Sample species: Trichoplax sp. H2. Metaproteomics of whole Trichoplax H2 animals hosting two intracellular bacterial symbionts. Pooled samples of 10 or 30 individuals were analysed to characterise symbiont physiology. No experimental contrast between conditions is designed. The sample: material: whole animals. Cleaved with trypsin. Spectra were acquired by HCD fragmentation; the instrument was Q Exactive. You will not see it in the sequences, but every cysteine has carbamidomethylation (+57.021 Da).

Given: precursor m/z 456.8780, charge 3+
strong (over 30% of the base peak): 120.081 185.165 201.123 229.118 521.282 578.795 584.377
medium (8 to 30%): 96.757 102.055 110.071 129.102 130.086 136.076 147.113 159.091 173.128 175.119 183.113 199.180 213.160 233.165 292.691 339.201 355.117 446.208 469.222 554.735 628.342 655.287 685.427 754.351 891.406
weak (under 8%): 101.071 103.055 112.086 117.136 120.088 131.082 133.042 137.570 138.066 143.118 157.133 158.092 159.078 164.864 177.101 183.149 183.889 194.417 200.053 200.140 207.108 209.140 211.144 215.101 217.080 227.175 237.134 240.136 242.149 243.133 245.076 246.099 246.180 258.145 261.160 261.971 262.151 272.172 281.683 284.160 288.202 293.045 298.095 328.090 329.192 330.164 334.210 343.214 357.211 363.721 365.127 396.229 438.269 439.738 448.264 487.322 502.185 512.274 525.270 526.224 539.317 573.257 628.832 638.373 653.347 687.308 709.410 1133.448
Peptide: IFGCHVADYMR
Posterior probability: 0.99
Lower-ranked matches: nothing close
Elemental formula: C60H89N17O16S2
Explained intensity: 28%
Protein: Large ribosomal subunit protein uL18 (TRIADDRAFT_37180, B3RNF8)
Order not fixed by the main ion series: I1-F2, A7-D8, Y9-M10
Annotated peaks: {"110.071": "H immonium", "112.086": "R-NH3 immonium", "120.081": "F immonium", "133.042": "C(cam) immonium", "136.076": "Y immonium", "158.092": "y1-NH3", "175.119": "y1", "233.165": "a2", "261.160": "b2", "355.117": "internal-GCH", "365.127": "internal-FGC", "446.208": "y7^2", "469.222": "y3", "502.185": "internal-FGCH", "526.224": "y8^2", "554.735": "y9^2", "655.287": "y5", "754.351": "y6", "891.406": "y7"}